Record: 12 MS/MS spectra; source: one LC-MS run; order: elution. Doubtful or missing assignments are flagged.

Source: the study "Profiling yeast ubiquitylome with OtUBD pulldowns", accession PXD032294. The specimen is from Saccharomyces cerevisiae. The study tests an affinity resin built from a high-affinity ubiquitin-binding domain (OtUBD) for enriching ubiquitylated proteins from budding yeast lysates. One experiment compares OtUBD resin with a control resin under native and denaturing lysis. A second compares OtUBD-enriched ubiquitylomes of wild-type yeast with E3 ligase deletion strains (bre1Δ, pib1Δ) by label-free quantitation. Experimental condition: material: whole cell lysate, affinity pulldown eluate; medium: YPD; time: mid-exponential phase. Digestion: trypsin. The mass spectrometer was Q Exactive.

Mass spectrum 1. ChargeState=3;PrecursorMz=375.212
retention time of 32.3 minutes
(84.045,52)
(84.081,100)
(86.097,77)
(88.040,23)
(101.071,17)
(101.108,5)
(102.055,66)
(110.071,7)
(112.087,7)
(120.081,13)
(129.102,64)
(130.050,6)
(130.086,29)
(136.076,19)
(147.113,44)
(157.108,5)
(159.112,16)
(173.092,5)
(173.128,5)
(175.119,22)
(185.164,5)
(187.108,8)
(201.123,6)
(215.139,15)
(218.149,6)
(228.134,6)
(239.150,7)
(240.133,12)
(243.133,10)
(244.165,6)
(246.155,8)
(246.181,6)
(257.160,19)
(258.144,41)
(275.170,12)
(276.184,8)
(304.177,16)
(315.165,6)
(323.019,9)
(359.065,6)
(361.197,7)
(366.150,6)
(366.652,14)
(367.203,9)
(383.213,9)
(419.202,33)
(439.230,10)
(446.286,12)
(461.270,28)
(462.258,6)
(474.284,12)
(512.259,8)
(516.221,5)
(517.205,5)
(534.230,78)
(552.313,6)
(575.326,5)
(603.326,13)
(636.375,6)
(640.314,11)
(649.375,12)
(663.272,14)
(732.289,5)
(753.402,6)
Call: KLEIQQ(deam)HAR
Probability correct: 0.80
Not ruled out: KLEIQ(deam)QHAR (0.05); anything else (0.15)
Peaks accounted for under the best match: y1+ 175.119 | y2+ 246.155 | y3+ 383.213 | y4+ 512.259 | y5+ 640.314 | y6+ 753.402 | y1-H2O+ 157.108 | a1+ 101.108 | imm E-H2O 84.045 | imm K-NH3 84.081 | imm L/I 86.097 | imm Q 101.071 | imm E 102.055 | imm H 110.071 | imm R-NH3 112.087

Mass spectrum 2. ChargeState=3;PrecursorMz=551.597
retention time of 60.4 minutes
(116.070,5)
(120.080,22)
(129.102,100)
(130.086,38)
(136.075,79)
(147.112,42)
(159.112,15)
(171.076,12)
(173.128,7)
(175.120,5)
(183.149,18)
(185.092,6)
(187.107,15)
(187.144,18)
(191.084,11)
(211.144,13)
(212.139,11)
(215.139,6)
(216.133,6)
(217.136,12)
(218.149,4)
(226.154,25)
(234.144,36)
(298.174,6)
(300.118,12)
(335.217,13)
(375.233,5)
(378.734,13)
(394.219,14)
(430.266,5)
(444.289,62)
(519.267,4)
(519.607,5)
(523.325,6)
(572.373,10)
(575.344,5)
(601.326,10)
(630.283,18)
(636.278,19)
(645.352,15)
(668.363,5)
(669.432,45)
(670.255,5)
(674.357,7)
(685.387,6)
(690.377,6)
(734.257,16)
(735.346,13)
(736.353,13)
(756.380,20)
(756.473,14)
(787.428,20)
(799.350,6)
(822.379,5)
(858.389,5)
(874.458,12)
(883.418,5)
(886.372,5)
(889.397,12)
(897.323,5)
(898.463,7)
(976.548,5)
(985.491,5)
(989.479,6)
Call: KM(ox)S(ph)FSGYSPKPISK
Probability correct: 0.55
Not ruled out: KM(ox)SFS(ph)GYSPKPISK (0.40)
Peaks accounted for under the best match: y1+ 147.112 | y2+ 234.144 | y4+ 444.289 | y5+ 572.373 | y6+ 669.432 | y6++ 335.217 | y7+ 756.473 | y7++ 378.734 | y9+ 976.548 | b6+ 734.257 | b7+ 897.323 | y1-H2O+ 129.102 | y1-NH3+ 130.086 | y2-H2O+ 216.133 | b2-CH4SO+ 212.139 | b6-H3PO4+ 636.278 | b6-CH4SO+ 670.255 | b7-H3PO4+ 799.350 | b8-H3PO4+ 886.372 | internal PI-CO 183.149 | internal SP 185.092 | internal PI 211.144 | internal PK 226.154 | internal PIS 298.174 | internal PKPIS 523.325 | imm F 120.080 | imm Y 136.075

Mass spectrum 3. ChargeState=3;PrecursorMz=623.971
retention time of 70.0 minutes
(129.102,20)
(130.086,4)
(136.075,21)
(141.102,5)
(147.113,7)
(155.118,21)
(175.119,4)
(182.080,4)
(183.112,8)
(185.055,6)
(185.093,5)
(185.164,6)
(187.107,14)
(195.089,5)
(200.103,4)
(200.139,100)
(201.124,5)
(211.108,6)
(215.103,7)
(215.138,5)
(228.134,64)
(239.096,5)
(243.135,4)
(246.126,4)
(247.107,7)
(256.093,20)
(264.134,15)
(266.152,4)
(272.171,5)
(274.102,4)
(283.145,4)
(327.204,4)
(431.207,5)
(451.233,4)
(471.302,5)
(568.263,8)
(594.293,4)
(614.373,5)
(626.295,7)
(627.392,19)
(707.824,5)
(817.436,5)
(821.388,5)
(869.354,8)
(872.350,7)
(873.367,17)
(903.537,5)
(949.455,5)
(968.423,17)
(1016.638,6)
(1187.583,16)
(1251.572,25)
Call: NIVQYPSVVADDHHM(ox)K picked at isotope +1
Probability correct: 0.95
Peaks accounted for: y1+ 147.113 | y3+ 431.207 | y4+ 568.263 | y7+ 869.354 | y8+ 968.423 | y11+ 1251.572 | y11++ 626.295 | y12++ 707.824 | y14++ 821.388 | b2+ 228.134 | b3+ 327.204 | y1-H2O+ 129.102 | y1-NH3+ 130.086 | y11-CH4SO+ 1187.583 | y11-CH4SO++ 594.293 | b2-NH3+ 211.108 | a2+ 200.139 | internal PS 185.093 | internal SV 187.107 | imm Y 136.075

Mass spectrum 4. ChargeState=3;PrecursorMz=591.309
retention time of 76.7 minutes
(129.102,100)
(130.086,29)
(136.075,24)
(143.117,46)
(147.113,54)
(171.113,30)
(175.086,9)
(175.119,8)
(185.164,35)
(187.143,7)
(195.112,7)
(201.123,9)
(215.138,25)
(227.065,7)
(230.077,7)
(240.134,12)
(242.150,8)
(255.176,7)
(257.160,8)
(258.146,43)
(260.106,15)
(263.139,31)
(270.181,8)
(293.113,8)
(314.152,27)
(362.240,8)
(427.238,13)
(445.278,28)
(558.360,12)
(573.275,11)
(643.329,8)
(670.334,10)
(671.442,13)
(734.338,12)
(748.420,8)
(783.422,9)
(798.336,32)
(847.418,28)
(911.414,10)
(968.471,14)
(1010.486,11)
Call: KEDLTM(ox)DNHLLGLQK picked at isotope +1
Probability correct: 0.99
Peaks accounted for: y1+ 147.113 | y4+ 445.278 | y5+ 558.360 | y6+ 671.442 | y11++ 643.329 | b2+ 258.146 | b6+ 734.338 | y1-H2O+ 129.102 | y1-NH3+ 130.086 | y2-H2O+ 257.160 | b2-H2O+ 240.134

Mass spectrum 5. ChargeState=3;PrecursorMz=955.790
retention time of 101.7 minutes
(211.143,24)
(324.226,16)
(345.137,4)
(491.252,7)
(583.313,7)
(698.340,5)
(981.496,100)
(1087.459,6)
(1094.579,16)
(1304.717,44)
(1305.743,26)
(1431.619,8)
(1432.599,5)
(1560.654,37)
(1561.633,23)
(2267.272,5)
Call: GGAGDEEDRSITNEEPIIPSVDEHGLK picked at isotope +1
Probability correct: 0.85
Not ruled out: GGAGDEEDRSITN(deam)EEPIIPSVDEHGLK (0.05)
Peaks accounted for under the best match: y5+ 583.313 | y6+ 698.340 | y9+ 981.496 | y9++ 491.252 | y10+ 1094.579 | y12+ 1304.717 | b11+ 1087.459 | b15+ 1560.654 | internal PI 211.143 | internal PII 324.226 | internal TNE 345.137

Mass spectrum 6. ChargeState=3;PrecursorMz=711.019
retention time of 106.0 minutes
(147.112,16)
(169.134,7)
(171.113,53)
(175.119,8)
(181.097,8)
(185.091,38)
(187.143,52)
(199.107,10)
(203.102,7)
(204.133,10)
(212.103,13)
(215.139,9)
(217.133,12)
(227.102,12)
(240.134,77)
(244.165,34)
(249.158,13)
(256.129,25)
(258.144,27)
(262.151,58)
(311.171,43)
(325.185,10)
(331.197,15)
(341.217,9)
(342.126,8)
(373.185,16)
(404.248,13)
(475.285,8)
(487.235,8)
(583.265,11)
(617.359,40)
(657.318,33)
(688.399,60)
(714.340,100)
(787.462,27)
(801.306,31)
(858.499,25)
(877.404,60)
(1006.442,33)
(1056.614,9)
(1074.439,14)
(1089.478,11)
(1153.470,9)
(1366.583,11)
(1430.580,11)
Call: TTAPEMEQADPTAVAAAASIGK picked at isotope +1
Probability correct: 0.90
Peaks accounted for: y1+ 147.112 | y2+ 204.133 | y4+ 404.248 | y5+ 475.285 | y7+ 617.359 | y8+ 688.399 | y9+ 787.462 | y10+ 858.499 | b2+ 203.102 | b10+ 1074.439 | b2-H2O+ 185.091 | b3-H2O+ 256.129 | b11-H2O+ 1153.470 | internal SIG-H2O 240.134 | internal SIG 258.144

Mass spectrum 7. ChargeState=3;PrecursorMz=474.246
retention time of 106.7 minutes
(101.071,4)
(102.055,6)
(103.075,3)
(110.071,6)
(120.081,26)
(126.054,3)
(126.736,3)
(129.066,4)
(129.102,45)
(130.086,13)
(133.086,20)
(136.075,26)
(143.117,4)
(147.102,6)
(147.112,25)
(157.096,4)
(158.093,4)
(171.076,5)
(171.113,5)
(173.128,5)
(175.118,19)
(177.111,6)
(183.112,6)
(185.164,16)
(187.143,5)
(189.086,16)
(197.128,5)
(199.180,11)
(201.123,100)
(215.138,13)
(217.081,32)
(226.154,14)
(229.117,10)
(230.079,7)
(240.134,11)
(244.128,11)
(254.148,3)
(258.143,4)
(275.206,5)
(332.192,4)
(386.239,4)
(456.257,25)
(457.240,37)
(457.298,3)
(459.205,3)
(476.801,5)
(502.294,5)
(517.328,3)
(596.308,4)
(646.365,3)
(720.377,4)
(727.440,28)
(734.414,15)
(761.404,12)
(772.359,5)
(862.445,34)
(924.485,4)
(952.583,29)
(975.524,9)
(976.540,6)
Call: DLSEITDEIEKK picked at isotope +1
Probability correct: 0.99
Peaks accounted for: y1+ 147.112 | y2+ 275.206 | y4+ 517.328 | y5+ 646.365 | y6+ 761.404 | y7+ 862.445 | y8+ 975.524 | y10++ 596.308 | b2+ 229.117 | y1-H2O+ 129.102 | y1-NH3+ 130.086 | y3-H2O+ 386.239 | a2+ 201.123 | internal EITD 459.205 | imm E 102.055

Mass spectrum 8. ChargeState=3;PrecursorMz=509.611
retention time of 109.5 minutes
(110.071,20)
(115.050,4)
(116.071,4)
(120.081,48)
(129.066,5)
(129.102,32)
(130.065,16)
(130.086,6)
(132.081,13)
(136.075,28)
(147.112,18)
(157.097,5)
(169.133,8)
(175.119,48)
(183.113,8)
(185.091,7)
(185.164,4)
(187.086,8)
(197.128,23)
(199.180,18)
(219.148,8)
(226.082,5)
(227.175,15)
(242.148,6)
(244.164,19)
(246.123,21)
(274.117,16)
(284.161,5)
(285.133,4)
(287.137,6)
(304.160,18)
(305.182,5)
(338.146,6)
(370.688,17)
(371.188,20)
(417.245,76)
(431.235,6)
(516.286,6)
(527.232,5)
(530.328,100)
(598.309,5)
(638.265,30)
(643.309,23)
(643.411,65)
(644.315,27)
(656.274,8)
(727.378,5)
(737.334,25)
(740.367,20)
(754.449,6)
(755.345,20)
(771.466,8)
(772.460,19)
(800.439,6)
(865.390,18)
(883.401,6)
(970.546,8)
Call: ENFHQVQILLER picked at isotope +1
Probability correct: 0.99
Peaks accounted for: y1+ 175.119 | y2+ 304.160 | y3+ 417.245 | y4+ 530.328 | y5+ 643.411 | y6+ 771.466 | b5+ 656.274 | b6+ 755.345 | b7+ 883.401 | y2-NH3+ 287.137 | y6-NH3+ 754.449 | b2-H2O+ 226.082 | b5-H2O+ 638.265 | b6-H2O+ 737.334 | b7-H2O+ 865.390 | internal IL-CO 199.180 | internal IL 227.175 | internal QI 242.148 | internal FH 285.133 | internal NFHQ 527.232 | imm H 110.071 | imm F 120.081

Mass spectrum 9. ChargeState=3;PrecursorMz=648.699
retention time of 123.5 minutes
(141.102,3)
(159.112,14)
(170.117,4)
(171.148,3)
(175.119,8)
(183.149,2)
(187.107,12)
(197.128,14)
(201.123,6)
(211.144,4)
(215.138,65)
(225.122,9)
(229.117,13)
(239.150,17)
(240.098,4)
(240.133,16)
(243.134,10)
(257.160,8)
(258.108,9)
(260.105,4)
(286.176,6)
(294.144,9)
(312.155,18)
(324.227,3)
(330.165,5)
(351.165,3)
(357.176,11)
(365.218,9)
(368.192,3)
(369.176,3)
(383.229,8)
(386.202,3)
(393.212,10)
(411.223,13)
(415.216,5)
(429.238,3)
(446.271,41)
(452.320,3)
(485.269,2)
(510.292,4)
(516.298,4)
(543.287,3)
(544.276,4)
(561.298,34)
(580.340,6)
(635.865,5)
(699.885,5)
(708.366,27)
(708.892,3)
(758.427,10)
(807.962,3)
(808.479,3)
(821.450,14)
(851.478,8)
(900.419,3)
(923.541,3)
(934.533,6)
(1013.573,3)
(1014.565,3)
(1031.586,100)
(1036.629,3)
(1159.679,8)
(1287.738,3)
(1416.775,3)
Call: EISVVEQKPLLFN(deam)GTIR
Probability correct: 0.99
Peaks accounted for: y1+ 175.119 | y4+ 446.271 | y5+ 561.298 | y6+ 708.366 | y7+ 821.450 | y8+ 934.533 | y9+ 1031.586 | y9++ 516.298 | y10+ 1159.679 | y10++ 580.340 | y11+ 1287.738 | y12+ 1416.775 | y12++ 708.892 | y13++ 758.427 | y14++ 807.962 | y15++ 851.478 | b2+ 243.134 | b3+ 330.165 | b4+ 429.238 | y5-H2O+ 543.287 | y5-NH3+ 544.276 | y9-H2O+ 1013.573 | y9-NH3+ 1014.565 | y11-NH3++ 635.865 | y12-H2O++ 699.885 | b2-H2O+ 225.122 | b3-H2O+ 312.155 | b5-H2O+ 510.292 | a2+ 215.138 | internal SV-CO 159.112 | internal PL-CO 183.149 | internal SV 187.107 | internal IS 201.123 | internal PL 211.144 | internal VE 229.117 | internal EQ-H2O 240.098 | internal QK 257.160 | internal EQ 258.108 | internal SVV 286.176 | internal PLL 324.227 | internal VEQ 357.176 | internal EQK-H2O 368.192 | internal EQK 386.202 | internal SVVE 415.216 | internal KPLL 452.320 | internal VEQK 485.269

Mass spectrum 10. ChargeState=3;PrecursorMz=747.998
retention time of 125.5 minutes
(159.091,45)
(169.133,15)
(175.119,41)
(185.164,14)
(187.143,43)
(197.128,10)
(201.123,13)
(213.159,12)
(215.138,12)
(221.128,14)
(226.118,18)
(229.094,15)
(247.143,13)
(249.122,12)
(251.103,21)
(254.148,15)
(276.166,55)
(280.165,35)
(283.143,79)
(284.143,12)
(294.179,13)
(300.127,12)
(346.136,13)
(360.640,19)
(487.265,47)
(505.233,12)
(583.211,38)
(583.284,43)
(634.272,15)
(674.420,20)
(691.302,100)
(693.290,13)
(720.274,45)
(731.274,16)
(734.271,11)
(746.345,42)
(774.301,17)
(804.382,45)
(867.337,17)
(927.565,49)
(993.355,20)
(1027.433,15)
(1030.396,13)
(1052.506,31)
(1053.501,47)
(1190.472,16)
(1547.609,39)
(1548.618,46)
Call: VLDEGC(mmts)SNEPVTFLGENDTR picked at isotope +1
Probability correct: 0.99
Peaks accounted for: y1+ 175.119 | y2+ 276.166 | y4+ 505.233 | y5+ 634.272 | y6+ 691.302 | y7+ 804.382 | y9+ 1052.506 | y13++ 746.345 | b2+ 213.159 | b9+ 993.355 | a2+ 185.164 | y9+ iso1 1053.501

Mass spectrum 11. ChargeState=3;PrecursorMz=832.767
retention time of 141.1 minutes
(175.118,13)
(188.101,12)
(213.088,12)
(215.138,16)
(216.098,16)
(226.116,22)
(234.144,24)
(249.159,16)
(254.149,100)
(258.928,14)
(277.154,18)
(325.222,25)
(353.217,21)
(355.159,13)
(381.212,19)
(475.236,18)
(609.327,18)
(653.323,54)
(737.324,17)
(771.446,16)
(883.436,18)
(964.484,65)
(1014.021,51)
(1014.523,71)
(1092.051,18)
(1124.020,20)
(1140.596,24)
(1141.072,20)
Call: NTPGVVYVRPPIEEYATLDFSK picked at isotope +1
Probability correct: 0.90
Peaks accounted for: y2+ 234.144 | y3+ 381.212 | y5+ 609.327 | y16++ 964.484 | y17++ 1014.021 | y20++ 1140.596 | b2+ 216.098 | a2+ 188.101 | internal PGV 254.149 | internal PGVV 353.217 | y17++ iso1 1014.523

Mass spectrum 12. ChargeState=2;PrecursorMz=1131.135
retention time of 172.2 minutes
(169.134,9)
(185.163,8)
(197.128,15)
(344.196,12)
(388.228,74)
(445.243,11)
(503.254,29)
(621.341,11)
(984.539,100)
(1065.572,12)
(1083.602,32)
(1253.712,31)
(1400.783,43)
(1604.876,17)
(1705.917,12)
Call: IVPVFTGFFGLVPTGLLN(deam)GVGR
Probability correct: 0.90
Peaks accounted for: y4+ 388.228 | y5+ 503.254 | y10+ 984.539 | y11+ 1083.602 | y13+ 1253.712 | y14+ 1400.783 | y16+ 1604.876 | y17+ 1705.917 | b10+ 1065.572 | a2+ 185.163 | internal VP-CO 169.134 | internal VP 197.128 | internal PVF 344.196 | internal PVFT 445.243